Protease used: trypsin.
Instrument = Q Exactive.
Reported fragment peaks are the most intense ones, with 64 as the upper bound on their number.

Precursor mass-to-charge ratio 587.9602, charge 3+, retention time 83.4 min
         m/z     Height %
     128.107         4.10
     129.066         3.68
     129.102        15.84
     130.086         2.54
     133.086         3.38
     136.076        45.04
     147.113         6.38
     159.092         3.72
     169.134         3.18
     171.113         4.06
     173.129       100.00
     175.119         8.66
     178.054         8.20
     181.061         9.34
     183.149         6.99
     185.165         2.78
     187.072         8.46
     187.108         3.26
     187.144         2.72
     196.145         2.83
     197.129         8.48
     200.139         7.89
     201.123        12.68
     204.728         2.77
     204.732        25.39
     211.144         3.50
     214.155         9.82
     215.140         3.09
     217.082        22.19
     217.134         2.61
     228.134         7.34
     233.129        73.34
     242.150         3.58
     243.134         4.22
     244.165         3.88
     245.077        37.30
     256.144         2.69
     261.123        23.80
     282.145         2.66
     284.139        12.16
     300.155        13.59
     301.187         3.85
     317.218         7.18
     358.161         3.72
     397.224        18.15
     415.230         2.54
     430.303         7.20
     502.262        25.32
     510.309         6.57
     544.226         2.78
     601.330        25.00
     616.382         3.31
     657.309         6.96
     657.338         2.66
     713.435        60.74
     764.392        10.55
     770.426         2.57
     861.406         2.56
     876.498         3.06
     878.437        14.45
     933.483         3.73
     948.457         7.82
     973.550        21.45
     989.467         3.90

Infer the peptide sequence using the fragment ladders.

The precursor sits at m/z 587.9602 with charge 3+, so the neutral mass is 1760.859 Da.

y series, C-terminal end first, starting from the mass of water plus a proton (19.018):
y1 147.113: +128.095 = K
y2 244.165: +97.052 = P
y3 301.187: +57.022 = G
y4 415.230: +114.043 = N
y5 502.262: +87.032 = S
y6 601.330: +99.068 = V
y7 764.392: +163.062 = Y
y8 878.437: +114.045 = N
Interval from the last y ion to the full peptide (MH+): 883.43 = residues not identified by this step

b ions read from the N-terminal end; the starting point is a proton (1.007):
b2 245.077: +244.070 = a gap that could be D + E, or M(+15.99) + P
b3 358.161: +113.084 = L/I
b(n) 544.226: +186.065 = a gap that could be W, or A + D, or E + G
b(n) 657.309: +113.083 = L/I

Across the two ladders, b 657.309 to the complement of y 878.437: 227.13 = a gap that could be A + R, or L/I + N, or Q + V

Sequence with mass gaps: (244.070 Da)L(186.065 Da)L(227.13 Da)NYVSNGPK. Mass does not tell L from I, so L stands for either.

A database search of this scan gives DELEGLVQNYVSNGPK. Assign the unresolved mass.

DE weighs 244.070, for the gap of 244.070.
EG weighs 186.064, for the gap of 186.065.
VQ weighs 227.127, for the gap of 227.13.
The whole peptide comes to 1760.858 Da, against 1760.859 measured.

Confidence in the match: very high, 99%
Assignments:
imm(Y) 136.076
b2+ 245.077
y5+ 502.262
y6+ 601.330
a2+ 217.082
y1-H2O+ 129.102
y8+ 878.437
internal LEG 300.155
y7+ 764.392
b6+ 657.309
y1+ 147.113
y9-NH3+ 989.467
y2+ 244.165
y3+ 301.187
b3+ 358.161
b5+ 544.226
internal LEG-H2O 282.145
y8-NH3+ 861.406
y4+ 415.230
y1-NH3+ 130.086